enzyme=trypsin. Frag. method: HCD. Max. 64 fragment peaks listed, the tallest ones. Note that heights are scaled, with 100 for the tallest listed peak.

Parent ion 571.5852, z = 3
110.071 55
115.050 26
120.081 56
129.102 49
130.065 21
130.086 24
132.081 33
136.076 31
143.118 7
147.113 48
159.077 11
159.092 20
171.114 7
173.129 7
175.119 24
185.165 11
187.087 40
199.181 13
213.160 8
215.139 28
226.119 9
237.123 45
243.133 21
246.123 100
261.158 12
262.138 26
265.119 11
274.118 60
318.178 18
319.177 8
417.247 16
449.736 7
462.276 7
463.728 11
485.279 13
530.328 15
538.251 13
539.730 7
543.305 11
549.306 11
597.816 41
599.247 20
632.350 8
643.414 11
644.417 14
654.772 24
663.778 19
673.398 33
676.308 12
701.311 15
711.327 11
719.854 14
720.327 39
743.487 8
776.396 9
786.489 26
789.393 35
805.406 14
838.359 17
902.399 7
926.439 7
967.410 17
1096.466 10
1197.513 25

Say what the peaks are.
110.071 H immonium, 120.081 F immonium, 129.102 y1-H2O, 130.086 y1-NH3, 136.076 Y immonium, 147.113 y1, 159.092 W immonium, 187.087 y3-H2O++, 215.139 int IE-CO, 243.133 int IE, 246.123 a2, 262.138 y2, 274.118 b2, 538.251 y4, 539.730 y8-H2O++, 599.247 y9++, 654.772 y10-H2O++, 663.778 y10++, 701.311 y5, 711.327 y11-H2O++, 720.327 y11++, 838.359 y6, 967.410 y7, 1096.466 y8, 1197.513 y9

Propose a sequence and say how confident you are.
{"SWIETEEHYFEDK": "confident"}

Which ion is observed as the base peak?
The peak at m/z 246.123 comes from a2, that is, the first 2 residues (SW), charge 1+, minus CO.

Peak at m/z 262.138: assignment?
At m/z 262.138: y2, corresponding to the last 2 residues (DK), charge 1+.

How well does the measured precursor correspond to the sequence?
The m/z should be 571.5861 in theory, so the error is -1.6 ppm.